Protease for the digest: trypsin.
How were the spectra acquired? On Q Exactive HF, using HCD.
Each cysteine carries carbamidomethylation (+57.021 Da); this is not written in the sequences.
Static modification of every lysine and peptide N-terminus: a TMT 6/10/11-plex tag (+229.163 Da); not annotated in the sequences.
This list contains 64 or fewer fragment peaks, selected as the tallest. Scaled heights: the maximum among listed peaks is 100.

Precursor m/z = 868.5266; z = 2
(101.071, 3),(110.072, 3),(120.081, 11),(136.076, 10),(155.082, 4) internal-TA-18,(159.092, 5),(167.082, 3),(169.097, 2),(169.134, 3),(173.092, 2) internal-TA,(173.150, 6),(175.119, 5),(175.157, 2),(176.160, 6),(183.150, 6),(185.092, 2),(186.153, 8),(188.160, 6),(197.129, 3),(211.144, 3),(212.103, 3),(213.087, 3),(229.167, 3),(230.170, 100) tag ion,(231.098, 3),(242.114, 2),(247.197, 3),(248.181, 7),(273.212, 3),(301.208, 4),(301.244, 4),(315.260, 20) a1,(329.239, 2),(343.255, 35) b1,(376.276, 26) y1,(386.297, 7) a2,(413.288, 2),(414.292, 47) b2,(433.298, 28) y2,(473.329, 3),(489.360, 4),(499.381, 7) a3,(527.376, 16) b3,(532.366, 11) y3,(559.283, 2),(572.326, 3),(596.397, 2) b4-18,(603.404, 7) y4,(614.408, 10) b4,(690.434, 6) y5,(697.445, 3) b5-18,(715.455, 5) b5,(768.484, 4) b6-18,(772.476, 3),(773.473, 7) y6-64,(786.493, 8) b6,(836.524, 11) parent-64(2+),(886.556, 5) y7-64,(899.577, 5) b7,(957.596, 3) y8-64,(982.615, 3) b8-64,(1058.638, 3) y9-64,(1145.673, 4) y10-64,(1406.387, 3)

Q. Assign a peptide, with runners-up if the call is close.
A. LAISTALM[Oxidation]SAVGK
Estimated confidence: secure
Also possible: -

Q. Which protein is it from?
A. Large ribosomal subunit protein uL4c (EMIHUDRAFT_441818, R1DBB7), residues 141 to 153.

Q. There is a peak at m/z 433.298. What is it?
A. m/z 433.298: y2, the last 2 residues (GK), charge 1+.

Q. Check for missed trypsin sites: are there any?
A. No missed cleavages.